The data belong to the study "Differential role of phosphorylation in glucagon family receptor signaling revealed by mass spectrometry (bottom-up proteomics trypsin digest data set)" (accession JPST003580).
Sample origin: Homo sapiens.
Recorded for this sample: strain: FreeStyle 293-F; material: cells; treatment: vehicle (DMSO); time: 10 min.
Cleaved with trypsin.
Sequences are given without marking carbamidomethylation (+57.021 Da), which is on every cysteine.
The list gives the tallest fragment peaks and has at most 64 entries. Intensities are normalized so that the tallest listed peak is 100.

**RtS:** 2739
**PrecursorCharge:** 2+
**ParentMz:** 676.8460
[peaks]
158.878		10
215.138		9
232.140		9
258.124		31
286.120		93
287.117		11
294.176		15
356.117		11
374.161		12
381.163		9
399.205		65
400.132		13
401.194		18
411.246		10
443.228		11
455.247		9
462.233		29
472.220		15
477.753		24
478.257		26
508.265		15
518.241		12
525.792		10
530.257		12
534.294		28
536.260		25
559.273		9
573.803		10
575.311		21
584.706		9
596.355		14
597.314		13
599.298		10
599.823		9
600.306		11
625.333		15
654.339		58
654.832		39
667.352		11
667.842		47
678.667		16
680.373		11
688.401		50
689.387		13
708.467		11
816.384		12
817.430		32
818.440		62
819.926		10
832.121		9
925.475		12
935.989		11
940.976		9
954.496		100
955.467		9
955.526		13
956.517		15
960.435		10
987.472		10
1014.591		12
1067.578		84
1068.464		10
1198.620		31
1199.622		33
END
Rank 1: GARGGRSGGGPPNGR, probable
Precursor mass error: -3.2 ppm | From protein: Serine/threonine-protein phosphatase 1 regulatory subunit 10 (PPP1R10, Q96QC0) | Location: 724-738 | Residues the ladder does not order: G1-G5, R6-G8, G10-P11, P12-N13, G14-R15
Fragment annotation:
- 232.140: y2+
- 399.205: b5+
- 443.228: y4+
- 477.753: y10++
- 478.257: y10++ isotope
- 597.314: y6+
- 625.333: b7-NH3+
- 654.339: y7+
- 667.842: parent-H2O++
- 954.496: y10+